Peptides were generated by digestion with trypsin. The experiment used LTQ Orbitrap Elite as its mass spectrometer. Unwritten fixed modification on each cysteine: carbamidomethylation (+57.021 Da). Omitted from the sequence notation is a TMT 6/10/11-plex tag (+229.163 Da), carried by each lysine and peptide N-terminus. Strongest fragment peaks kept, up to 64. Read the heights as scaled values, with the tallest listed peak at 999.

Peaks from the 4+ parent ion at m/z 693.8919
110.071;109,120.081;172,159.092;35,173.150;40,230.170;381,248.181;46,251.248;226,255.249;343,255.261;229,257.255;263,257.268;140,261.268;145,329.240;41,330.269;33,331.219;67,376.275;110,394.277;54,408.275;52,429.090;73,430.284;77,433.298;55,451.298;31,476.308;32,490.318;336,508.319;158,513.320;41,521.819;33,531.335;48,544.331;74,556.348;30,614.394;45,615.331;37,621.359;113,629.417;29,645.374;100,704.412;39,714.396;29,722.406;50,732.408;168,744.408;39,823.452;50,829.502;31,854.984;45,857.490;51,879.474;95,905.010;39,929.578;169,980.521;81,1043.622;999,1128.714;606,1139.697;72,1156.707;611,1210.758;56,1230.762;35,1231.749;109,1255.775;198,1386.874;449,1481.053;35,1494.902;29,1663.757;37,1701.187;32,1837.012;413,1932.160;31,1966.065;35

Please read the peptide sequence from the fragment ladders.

With m/z 693.8919 and charge 4+, the precursor has a neutral mass of 2771.538 Da.

Start at 19.018 (water plus a proton) and follow the y series from the C-terminus:
y1 376.275: +357.257 = K(+229.16)
y2 433.298: +57.023 = G
y3 490.318: +57.020 = G
y4 621.359: +131.041 = M
y5 722.406: +101.047 = T
y6 823.452: +101.046 = T
From the final y ion to the whole peptide (MH+): 1949.09 = a gap, not read here

The b series goes from the N-terminus, and its starting value is a proton (1.007):
b1 331.219: +330.212 = T with the terminal +229.16
b2 430.284: +99.065 = V
b3 531.335: +101.051 = T
b4 645.374: +114.039 = N
b5 732.408: +87.034 = S
b6 879.474: +147.066 = F
b7 980.521: +101.047 = T
b? 1837.012: +856.491 = a gap, not read here

From b 1837.012, y 823.452 and the neutral mass: 113.09 = L/I

Reading, N- to C-terminus: TVTNSFT[856.491]LTTMGGK (unresolved stretches are given as masses). L is written for L/I.

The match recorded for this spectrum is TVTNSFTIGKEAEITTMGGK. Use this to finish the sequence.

856.491: IGK(+229.16)EAE, 856.486 by calculation
The whole peptide comes to 2771.535 Da, against 2771.538 measured.

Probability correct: 0.99
Assigned peaks: F immonium 120.08, cleaved tag 230.17, b1 331.22, y1 376.28, b2 430.28, y2 433.30, y3 490.32, b3-H2O 513.32, b3 531.34, int(GKE) 544.33, y4 621.36, int(TIGK) 629.42, b4 645.37, a5 704.41, b5-H2O 714.40, y5 722.41, b5 732.41, y6 823.45, b6 879.47, b7 980.52, b13 1837.01